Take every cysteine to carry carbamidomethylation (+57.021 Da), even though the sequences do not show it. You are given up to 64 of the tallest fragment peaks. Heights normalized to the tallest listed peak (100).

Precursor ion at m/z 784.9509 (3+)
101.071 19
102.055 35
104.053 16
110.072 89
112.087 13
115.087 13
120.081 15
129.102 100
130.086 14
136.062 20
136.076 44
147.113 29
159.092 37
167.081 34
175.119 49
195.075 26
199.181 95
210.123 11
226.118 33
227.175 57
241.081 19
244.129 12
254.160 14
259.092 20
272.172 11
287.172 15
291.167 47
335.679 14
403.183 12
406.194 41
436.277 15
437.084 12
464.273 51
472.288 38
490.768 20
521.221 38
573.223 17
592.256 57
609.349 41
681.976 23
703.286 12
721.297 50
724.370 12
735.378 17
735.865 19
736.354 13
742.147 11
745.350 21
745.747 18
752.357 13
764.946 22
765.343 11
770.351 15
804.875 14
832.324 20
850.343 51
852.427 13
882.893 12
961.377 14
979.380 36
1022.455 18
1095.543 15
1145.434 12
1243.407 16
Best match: ILEGDNGM[+15.9949]DS[+79.9663]DMEEEADDGSK [0.60]; or ILEGDNGMDS[+79.9663]DM[+15.9949]EEEADDGSK [0.35]
The peaks do not settle the modification site.
Precursor neutral mass: 2351.831 Da
Interpreted peaks (top candidate): 102.055 (Imm-E), 104.053 (Imm-M), 129.102 (y1-H2O), 130.086 (y1-NH3), 147.113 (y1), 199.181 (a2), 227.175 (b2), 291.167 (y3), 406.194 (y4), 521.221 (y5), 592.256 (y6), 703.286 (y7-H2O), 721.297 (y7), 832.324 (y8-H2O), 850.343 (y8), 961.377 (b9), 979.380 (y9), 1145.434 (b11-H3PO4), 1243.407 (b11)

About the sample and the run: Sample source (organism): Homo sapiens. Digestion enzyme: trypsin. Setup: Q Exactive Plus, HCD.